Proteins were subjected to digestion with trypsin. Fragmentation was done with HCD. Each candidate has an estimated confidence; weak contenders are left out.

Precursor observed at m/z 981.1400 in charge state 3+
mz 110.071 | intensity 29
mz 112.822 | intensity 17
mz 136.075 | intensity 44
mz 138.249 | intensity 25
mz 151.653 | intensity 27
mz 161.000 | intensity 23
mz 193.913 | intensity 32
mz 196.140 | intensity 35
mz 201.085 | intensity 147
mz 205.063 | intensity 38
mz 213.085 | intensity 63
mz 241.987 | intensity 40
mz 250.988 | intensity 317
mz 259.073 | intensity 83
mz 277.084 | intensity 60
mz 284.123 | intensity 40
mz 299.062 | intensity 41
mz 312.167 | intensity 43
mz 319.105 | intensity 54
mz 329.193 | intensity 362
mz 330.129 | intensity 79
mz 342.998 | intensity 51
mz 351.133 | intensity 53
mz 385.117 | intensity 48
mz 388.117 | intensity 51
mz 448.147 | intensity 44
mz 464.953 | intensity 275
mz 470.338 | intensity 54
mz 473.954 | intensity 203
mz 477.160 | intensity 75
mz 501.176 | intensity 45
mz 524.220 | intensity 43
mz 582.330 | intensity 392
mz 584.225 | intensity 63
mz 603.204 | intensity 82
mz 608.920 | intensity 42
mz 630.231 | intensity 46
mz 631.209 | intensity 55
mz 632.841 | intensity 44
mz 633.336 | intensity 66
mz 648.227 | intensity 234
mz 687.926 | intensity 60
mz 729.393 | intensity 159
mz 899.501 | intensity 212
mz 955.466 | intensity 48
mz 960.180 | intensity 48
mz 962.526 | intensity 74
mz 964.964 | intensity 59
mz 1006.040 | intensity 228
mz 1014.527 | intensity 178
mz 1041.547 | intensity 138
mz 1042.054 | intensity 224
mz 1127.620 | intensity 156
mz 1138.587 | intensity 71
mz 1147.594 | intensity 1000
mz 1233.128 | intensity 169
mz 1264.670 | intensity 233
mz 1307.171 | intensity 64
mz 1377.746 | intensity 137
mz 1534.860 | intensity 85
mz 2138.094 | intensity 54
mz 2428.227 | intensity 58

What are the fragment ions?
329.193 (y3), 582.330 (y6), 729.393 (y7), 899.501 (y9), 1014.527 (y10), 1127.620 (y11), 1264.670 (y12), 632.841 (y12(2+)), 1377.746 (y13), 962.526 (y18(2+)), 1006.040 (y19(2+)), 1041.547 (y20(2+)), 1147.594 (y22(2+)), 1233.128 (y24(2+)), 201.085 (b2), 330.129 (b3), 477.160 (b4), 648.227 (b6), 312.167 (y3-17), 1138.587 (y22-18(2+)), 584.225 (b6-64), 631.209 (b6-17), 205.063 (int(M[Oxidation]G)), 213.085 (int(PD)), 259.073 (int(EM[Oxidation]-18)), 277.084 (int(EM[Oxidation])), 284.123 (int(PDA)), 319.105 (int(M[Oxidation]GN)), 448.147 (int(EM[Oxidation]GN)), 110.071 (immonium H), 136.075 (immonium Y), 633.336 (y12(2+) iso1), 1042.054 (y20(2+) iso1)

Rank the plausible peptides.
AEEM[Oxidation]GNPDASYNLGVLHLDGIFPGVPGR
Confidence: 0.99
Lower-ranked matches: nothing close

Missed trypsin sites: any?
It has none.